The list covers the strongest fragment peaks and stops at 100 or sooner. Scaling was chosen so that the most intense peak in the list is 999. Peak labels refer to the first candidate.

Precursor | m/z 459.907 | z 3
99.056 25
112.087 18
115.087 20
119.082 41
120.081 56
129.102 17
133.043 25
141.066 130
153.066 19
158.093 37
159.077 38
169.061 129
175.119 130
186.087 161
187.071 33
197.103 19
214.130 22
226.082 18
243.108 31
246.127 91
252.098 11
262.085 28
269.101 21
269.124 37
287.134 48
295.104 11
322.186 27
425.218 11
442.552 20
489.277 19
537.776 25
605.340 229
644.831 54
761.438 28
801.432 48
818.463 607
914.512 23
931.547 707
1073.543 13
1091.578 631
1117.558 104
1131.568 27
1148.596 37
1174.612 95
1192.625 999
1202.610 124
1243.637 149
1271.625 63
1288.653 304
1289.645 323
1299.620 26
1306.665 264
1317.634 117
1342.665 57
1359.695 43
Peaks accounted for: 175.119 = y1 +R, 322.186 = y2 +F, 605.340 = y5 +PSV, 761.438 = y6 +R, 818.463 = y7 +G, 931.547 = y8 +L, 1091.578 = y9 +C[Carbamidomethyl], 1192.625 = y10 +T, 1306.665 = y11 +N, 186.087 = b2 +AN, 287.134 = b3 +T, 801.432 = y7-NH3, 914.512 = y8-NH3, 537.776 = y9-NH3++, 1174.612 = y10-H2O, 1288.653 = y11-H2O, 1289.645 = y11-NH3, 644.831 = y11-H2O++, 169.061 = b2-NH3, 269.124 = b3-H2O, 158.093 = a2, 214.130 = internal GR, 262.085 = internal TC[Carbamidomethyl], 112.087 = imm R-NH3, 120.081 = imm F, 133.043 = imm C(cam)
Putative peptide: ANTC[Carbamidomethyl]LGRPSVFR
Conf.: 99%
Competing matches: none
Mods: carbamidomethylation on C4 | Molecular formula: C58H96N20O17S | Calculated monoisotopic mass: 1376.6983 Da | Share of listed intensity explained: 79% | Bond coverage: 9 of 11 | Neutral mass: 1376.699 Da | Cleavage: one end was not made by the enzyme | Stretches of unproven order: P8-V10

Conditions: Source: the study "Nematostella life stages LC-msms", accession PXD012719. The sample material stems from Nematostella vectensis. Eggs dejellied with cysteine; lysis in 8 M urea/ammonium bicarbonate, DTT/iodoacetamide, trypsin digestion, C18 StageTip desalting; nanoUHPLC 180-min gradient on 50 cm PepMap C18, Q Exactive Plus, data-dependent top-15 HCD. Proteins were cut into peptides with trypsin. Where isotope peaks gave a fragment's charge, it was converted to its singly charged m/z.